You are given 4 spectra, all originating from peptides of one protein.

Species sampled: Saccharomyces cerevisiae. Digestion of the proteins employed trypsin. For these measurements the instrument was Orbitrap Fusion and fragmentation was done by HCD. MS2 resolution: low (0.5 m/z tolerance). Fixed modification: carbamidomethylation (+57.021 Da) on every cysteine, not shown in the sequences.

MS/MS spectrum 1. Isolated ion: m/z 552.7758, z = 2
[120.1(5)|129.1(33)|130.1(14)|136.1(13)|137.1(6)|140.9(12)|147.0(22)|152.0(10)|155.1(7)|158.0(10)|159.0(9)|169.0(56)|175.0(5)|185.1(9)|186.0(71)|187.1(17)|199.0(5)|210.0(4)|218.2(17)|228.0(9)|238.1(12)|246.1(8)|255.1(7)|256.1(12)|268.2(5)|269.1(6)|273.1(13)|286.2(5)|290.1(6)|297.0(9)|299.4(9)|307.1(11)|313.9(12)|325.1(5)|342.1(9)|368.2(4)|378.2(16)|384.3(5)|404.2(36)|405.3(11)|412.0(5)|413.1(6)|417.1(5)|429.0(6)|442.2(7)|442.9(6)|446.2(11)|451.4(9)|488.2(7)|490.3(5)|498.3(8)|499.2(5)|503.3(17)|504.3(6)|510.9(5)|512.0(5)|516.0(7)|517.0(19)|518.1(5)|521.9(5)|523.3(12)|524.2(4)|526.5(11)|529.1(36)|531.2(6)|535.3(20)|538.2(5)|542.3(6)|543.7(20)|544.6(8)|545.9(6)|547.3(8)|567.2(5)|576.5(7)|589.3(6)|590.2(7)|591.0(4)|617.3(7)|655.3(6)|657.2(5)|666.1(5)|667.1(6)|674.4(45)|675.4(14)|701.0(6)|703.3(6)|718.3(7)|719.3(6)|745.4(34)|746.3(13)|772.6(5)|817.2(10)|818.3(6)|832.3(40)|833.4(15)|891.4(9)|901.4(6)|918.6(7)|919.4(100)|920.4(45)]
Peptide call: GQSSAGNVWAK (prob. 99%)
Interpreted peaks:
147.0,y1
218.2,y2
404.2,y3
503.3,y4
617.3,y5
674.4,y6
745.4,y7
832.3,y8
919.4,y9
186.0,b2
273.1,b3
488.2,b6
129.1,y1-H2O
901.4,y9-H2O
169.0,b2-NH3
255.1,b3-H2O
256.1,b3-NH3
342.1,b4-H2O
413.1,b5-H2O
543.7,precursor-H2O 2+
405.3,y3 isotope
504.3,y4 isotope
675.4,y6 isotope
746.3,y7 isotope
833.4,y8 isotope
920.4,y9 isotope

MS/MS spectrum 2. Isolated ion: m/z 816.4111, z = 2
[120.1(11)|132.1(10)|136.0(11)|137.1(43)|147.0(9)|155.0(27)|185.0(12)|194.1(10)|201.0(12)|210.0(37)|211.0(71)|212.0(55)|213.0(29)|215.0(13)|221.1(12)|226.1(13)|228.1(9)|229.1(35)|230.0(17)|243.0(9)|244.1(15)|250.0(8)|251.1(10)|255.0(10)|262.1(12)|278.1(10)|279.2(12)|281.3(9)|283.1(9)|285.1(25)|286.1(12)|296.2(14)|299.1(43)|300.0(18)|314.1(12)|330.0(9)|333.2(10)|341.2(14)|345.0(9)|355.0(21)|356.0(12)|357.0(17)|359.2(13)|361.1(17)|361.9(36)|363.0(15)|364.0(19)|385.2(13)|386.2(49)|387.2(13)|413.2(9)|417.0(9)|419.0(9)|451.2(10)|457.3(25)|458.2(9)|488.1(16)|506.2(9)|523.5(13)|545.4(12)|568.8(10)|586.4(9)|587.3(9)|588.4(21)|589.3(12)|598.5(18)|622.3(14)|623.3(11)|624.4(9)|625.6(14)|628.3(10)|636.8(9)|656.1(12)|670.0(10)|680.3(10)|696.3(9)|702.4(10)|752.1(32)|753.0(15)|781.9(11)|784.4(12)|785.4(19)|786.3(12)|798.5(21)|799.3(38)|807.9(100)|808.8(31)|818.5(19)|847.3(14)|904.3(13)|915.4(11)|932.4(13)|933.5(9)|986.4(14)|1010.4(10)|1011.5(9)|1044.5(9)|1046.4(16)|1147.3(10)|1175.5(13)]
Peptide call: ER(+10)LNVYFNEASSGK(+8) (prob. 99%)
Interpreted peaks:
155.0,y1
299.1,y3
386.2,y4
457.3,y5
847.3,y8
1010.4,y9
752.1,y13 2+
296.2,b2
622.3,b5
785.4,b6
932.4,b7
1046.4,b8
1175.5,b9
137.1,y1-H2O
194.1,y2-H2O
278.1,b2-H2O
279.2,b2-NH3
506.2,b4-NH3
915.4,b7-NH3
120.1,imm(F)
136.0,imm(Y)
387.2,y4 isotope
458.2,y5 isotope
786.3,b6 isotope
933.5,b7 isotope

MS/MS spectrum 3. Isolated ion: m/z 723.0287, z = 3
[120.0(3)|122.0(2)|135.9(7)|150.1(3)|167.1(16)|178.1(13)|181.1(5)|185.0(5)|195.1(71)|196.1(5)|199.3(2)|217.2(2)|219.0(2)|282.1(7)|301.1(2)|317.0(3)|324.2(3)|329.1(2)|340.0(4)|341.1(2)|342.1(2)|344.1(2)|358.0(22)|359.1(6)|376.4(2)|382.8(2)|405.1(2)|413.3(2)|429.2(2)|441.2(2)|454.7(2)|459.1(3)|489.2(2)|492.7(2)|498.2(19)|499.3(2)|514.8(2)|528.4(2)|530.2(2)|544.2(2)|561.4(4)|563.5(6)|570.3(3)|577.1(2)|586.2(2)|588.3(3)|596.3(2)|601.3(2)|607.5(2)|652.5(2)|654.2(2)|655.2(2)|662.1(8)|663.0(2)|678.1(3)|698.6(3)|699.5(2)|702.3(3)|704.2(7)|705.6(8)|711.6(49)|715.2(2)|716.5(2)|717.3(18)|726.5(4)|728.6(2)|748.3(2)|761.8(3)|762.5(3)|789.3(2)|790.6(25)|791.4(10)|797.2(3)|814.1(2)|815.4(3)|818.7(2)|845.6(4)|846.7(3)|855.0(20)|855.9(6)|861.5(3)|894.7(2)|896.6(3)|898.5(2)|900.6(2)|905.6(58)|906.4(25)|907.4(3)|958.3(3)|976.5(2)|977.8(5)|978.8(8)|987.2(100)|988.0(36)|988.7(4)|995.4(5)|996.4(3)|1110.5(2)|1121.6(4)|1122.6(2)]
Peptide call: GHYTEGAELVDSVMDVIR(+10)R(+10) (prob. 99%)
Interpreted peaks:
185.0,y1
563.5,y4
995.4,y8
498.2,y8 2+
726.5,y12 2+
790.6,y14 2+
855.0,y15 2+
905.6,y16 2+
987.2,y17 2+
195.1,b2
358.0,b3
459.1,b4
588.3,b5
716.5,b7
958.3,b9
178.1,b2-NH3
167.1,a2 or y1-H2O
717.3,precursor-H2O 3+
135.9,imm(Y)
359.1,b3 isotope
996.4,y8 isotope

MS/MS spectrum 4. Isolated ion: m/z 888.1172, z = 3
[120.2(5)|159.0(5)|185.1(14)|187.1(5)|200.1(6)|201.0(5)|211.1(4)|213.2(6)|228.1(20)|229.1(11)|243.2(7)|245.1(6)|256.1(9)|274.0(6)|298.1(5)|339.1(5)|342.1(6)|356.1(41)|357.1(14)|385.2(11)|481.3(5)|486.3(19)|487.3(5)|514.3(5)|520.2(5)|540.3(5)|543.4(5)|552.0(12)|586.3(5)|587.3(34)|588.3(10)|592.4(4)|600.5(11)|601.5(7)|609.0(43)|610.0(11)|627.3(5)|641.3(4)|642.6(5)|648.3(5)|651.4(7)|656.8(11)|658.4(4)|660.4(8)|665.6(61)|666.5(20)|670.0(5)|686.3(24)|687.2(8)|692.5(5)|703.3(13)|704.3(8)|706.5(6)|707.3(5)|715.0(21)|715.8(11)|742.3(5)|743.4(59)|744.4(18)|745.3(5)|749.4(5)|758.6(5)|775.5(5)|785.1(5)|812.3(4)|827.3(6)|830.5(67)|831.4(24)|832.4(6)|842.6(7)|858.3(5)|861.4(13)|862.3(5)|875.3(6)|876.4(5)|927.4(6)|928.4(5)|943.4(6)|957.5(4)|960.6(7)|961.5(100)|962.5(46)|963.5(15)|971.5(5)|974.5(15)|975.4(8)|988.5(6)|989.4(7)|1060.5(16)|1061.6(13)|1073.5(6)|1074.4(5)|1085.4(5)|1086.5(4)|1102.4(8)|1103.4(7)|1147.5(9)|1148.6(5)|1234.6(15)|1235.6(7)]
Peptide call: LNQPSYGDLNNLVSSVMSGVTTSLR(+10) (prob. 99%)
Interpreted peaks:
185.1,y1
298.1,y2
385.2,y3
486.3,y4
587.3,y5
686.3,y6
743.4,y7
830.5,y8
961.5,y9
1060.5,y10
1147.5,y11
1234.6,y12
228.1,b2
356.1,b3
540.3,b5
703.3,b6
875.3,b8
988.5,b9
1102.4,b10
665.6,b12 2+
211.1,b2-NH3
339.1,b3-NH3
742.3,b7-H2O
858.3,b8-NH3
1085.4,b10-NH3
200.1,a2
609.0,y12-H2O 2+ or b11 2+
715.0,b13 2+ or y14-H2O 2+
357.1,b3 isotope
487.3,y4 isotope
588.3,y5 isotope
687.2,y6 isotope
744.4,y7 isotope
831.4,y8 isotope
962.5,y9 isotope
1061.6,y10 isotope
1103.4,b10 isotope
1148.6,y11 isotope
1235.6,y12 isotope

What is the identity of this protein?
Tubulin beta chain (TUB2, P02557).

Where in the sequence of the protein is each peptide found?
ERLNVYFNEASSGK (45-58), GQSSAGNVWAK (93-103), GHYTEGAELVDSVMDVIRR (104-122), LNQPSYGDLNNLVSSVMSGVTTSLR (217-241).

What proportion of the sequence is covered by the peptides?
Coverage 15% (69/457 residues).